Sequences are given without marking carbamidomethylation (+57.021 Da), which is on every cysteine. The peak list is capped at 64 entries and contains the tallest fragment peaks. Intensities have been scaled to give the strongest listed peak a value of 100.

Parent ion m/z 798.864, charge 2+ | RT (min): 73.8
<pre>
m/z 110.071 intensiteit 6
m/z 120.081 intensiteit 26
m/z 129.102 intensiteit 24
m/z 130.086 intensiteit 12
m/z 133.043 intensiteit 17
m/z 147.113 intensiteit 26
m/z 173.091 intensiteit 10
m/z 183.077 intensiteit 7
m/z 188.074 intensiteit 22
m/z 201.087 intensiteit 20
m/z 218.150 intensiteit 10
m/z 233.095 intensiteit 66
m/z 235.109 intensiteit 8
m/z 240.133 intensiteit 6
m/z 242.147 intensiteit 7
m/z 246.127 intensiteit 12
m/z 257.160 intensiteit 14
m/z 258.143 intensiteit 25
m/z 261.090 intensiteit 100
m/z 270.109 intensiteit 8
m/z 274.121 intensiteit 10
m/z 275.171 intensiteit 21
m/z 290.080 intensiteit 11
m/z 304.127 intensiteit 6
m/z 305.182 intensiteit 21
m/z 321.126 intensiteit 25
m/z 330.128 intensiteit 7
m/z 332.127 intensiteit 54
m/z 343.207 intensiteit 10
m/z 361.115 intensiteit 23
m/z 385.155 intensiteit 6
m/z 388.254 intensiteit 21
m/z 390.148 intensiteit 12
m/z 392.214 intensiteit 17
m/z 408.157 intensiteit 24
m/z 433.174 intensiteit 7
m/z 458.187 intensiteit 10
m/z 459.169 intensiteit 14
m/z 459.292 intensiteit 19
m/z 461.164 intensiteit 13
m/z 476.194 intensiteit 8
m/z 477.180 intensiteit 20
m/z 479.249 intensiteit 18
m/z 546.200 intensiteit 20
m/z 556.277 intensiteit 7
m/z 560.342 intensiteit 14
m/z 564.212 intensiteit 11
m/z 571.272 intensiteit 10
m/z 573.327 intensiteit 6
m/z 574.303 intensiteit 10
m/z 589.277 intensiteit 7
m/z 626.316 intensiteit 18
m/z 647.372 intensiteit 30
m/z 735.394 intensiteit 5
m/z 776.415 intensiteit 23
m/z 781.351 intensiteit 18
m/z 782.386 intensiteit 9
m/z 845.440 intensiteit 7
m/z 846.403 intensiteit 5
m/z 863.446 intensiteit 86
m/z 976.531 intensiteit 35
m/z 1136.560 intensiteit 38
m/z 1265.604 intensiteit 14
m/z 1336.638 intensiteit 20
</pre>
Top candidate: MEAECLSESTALQK (prob. 0.99)
Mods: only the fixed ones; Molecular formula: C64H109N17O26S2; Theoretical neutral mass: 1595.7171 Da; Matched intensity: 66%; Bonds covered: 12 of 13; From protein: Fatty acid synthase (Fasn, P19096); Protein positions: 1124-1137; Protein's organism: Mus musculus; Termini: one end was not made by the enzyme; Stretches of unproven order: M1-E2
Identified fragments:
<pre>
m/z 110.071 intensiteit 6 <unknown>
m/z 120.081 intensiteit 26 <unknown>
m/z 129.102 intensiteit 24 <y1-18>
m/z 130.086 intensiteit 12 <y1-17>
m/z 133.043 intensiteit 17 <immonium C(cam)>
m/z 147.113 intensiteit 26 <y1>
m/z 173.091 intensiteit 10 <internal TA>
m/z 183.077 intensiteit 7 <internal EA-18>
m/z 188.074 intensiteit 22 <unknown>
m/z 201.087 intensiteit 20 <internal EA>
m/z 218.150 intensiteit 10 <unknown>
m/z 233.095 intensiteit 66 <a2>
m/z 235.109 intensiteit 8 <unknown>
m/z 240.133 intensiteit 6 <unknown>
m/z 242.147 intensiteit 7 <internal LQ>
m/z 246.127 intensiteit 12 <internal CL-28>
m/z 257.160 intensiteit 14 <y2-18>
m/z 258.143 intensiteit 25 <y2-17>
m/z 261.090 intensiteit 100 <b2>
m/z 270.109 intensiteit 8 <unknown>
m/z 274.121 intensiteit 10 <internal CL>
m/z 275.171 intensiteit 21 <y2>
m/z 290.080 intensiteit 11 <internal EC>
m/z 304.127 intensiteit 6 <unknown>
m/z 305.182 intensiteit 21 <unknown>
m/z 321.126 intensiteit 25 <unknown>
m/z 330.128 intensiteit 7 <internal EAE>
m/z 332.127 intensiteit 54 <b3>
m/z 343.207 intensiteit 10 <unknown>
m/z 361.115 intensiteit 23 <internal AEC>
m/z 385.155 intensiteit 6 <unknown>
m/z 388.254 intensiteit 21 <y3>
m/z 390.148 intensiteit 12 <unknown>
m/z 392.214 intensiteit 17 <unknown>
m/z 408.157 intensiteit 24 <unknown>
m/z 433.174 intensiteit 7 <a4>
m/z 458.187 intensiteit 10 <unknown>
m/z 459.169 intensiteit 14 <unknown>
m/z 459.292 intensiteit 19 <y4>
m/z 461.164 intensiteit 13 <b4>
m/z 476.194 intensiteit 8 <unknown>
m/z 477.180 intensiteit 20 <unknown>
m/z 479.249 intensiteit 18 <unknown>
m/z 546.200 intensiteit 20 <unknown>
m/z 556.277 intensiteit 7 <unknown>
m/z 560.342 intensiteit 14 <y5>
m/z 564.212 intensiteit 11 <unknown>
m/z 571.272 intensiteit 10 <unknown>
m/z 573.327 intensiteit 6 <unknown>
m/z 574.303 intensiteit 10 <unknown>
m/z 589.277 intensiteit 7 <unknown>
m/z 626.316 intensiteit 18 <unknown>
m/z 647.372 intensiteit 30 <y6>
m/z 735.394 intensiteit 5 <unknown>
m/z 776.415 intensiteit 23 <y7>
m/z 781.351 intensiteit 18 <unknown>
m/z 782.386 intensiteit 9 <unknown>
m/z 845.440 intensiteit 7 <y8-18>
m/z 846.403 intensiteit 5 <unknown>
m/z 863.446 intensiteit 86 <y8>
m/z 976.531 intensiteit 35 <y9>
m/z 1136.560 intensiteit 38 <y10>
m/z 1265.604 intensiteit 14 <y11>
m/z 1336.638 intensiteit 20 <y12>
</pre>

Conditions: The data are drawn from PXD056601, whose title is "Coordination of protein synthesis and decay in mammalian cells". The sample is from Mus musculus. Protease used: trypsin. MS2 spectra: HCD, acquired on Orbitrap Exploris 480.